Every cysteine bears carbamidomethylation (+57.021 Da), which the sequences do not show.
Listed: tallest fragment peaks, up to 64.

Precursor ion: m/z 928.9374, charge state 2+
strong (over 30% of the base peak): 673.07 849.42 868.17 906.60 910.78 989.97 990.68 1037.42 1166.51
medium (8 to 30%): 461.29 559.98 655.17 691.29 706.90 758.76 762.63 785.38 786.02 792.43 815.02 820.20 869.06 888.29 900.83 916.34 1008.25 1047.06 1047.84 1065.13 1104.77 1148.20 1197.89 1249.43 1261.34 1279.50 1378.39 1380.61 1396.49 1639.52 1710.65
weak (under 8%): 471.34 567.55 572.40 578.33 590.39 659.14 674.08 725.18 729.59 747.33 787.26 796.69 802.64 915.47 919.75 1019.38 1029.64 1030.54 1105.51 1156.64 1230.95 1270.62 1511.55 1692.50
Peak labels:
461.29 y(4)
590.39 y(5) +E
792.43 y(7) +TT
849.42 y(8) +G
906.60 y(9) +G
1037.42 y(10) +M
1279.50 y(12) +IE
1380.61 y(13) +T
815.02 y(15)(2+) +FT
578.33 b(5)
820.20 b(7) +IE
1008.25 b(9) +MG
1396.49 b(13)
1511.55 b(14) +D
1639.52 b(15) +Q
1710.65 b(16) +A
572.40 y(5)-18
888.29 y(9)-18
1019.38 y(10)-18
1249.43 b(12)-18
691.29 y(6) or b(6)
1166.51 y(11) or b(11)
919.75 prec-18(2+)
Top candidate: IDFTTIEMGGTTEDQAK, high
Modifications: none | Formula: C78H125N19O31S | Matched intensity: 44% | Protein match: Membrane lipoprotein TpN38(B) (CLNEO_12610, A0A136WFR7) | Protein positions: 75-91 | Species: Anaerotignum neopropionicum | Observed mass: 1855.860 Da

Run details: The study covers Acetobacterium wieringae and Anaerotignum neopropionicum DSM 3847. The sample: strain: Acetobacterium wieringae strain JM + Anaerotignum neopropionicum DSM 3847; material: cell pellet; treatment: carbon monoxide with 20 mM acetate; medium: basal medium with 1 mM formate, 0.1 g/L yeast extract, 20 mM acetate, CO/N2/CO2 (50:30:20) headspace; time: day 15; extract: SDS lysate, in-gel trypsin digest; fraction: gel slice 2. Proteolysis was carried out with trypsin. Spectra were recorded on LTQ Orbitrap using CID fragmentation. Low-resolution MS/MS; allow 0.5 m/z on fragment masses.